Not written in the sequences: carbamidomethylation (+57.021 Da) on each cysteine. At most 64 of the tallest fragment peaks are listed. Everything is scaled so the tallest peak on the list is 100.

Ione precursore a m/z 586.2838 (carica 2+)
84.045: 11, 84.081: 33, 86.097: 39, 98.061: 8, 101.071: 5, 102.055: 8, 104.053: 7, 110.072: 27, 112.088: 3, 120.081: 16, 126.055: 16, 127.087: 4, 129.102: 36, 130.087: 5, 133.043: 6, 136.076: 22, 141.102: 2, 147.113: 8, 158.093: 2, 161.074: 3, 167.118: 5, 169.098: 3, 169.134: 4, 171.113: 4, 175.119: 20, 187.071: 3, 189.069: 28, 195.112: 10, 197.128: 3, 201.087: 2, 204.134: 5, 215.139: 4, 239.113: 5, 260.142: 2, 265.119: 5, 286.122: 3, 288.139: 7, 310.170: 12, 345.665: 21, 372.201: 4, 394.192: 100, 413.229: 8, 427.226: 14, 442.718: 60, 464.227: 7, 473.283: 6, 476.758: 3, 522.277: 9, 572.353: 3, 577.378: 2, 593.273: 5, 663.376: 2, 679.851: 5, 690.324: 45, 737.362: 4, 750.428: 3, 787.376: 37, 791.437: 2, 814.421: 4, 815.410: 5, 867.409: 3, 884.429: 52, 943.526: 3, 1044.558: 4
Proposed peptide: MGVPPPETMGR
Match confidence: 0.99
Theoretical neutral mass: 1170.5525 Da | Share of listed intensity explained: 56% | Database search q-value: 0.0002 | Species: Dreissena polymorpha | Precursor neutral mass: 1170.553 Da | Order not shown by the fragments: M1-G2, T8-G10
Fragment annotation: E-H2O immonium = 84.045, E immonium = 102.055, M immonium = 104.053, R-NH3 immonium = 112.088, y1-NH3 = 158.093, a2 = 161.074, int(PP-CO) = 167.118, int(VP-CO) = 169.134, y1 = 175.119, b2 = 189.069, int(PP) = 195.112, int(VP) = 197.128, a3 = 260.142, b3 = 288.139, y6 2+ = 345.665, y7 2+ = 394.192, y8 2+ = 442.718, y4 = 464.227, y5 = 593.273, y6 = 690.324, y7 = 787.376, y8-NH3 = 867.409, y8 = 884.429

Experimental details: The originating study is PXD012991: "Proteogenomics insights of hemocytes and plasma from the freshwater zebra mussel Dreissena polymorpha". The sample derives from Dreissena polymorpha. Proteins were subjected to digestion with trypsin. Acquisition instrument: Q Exactive.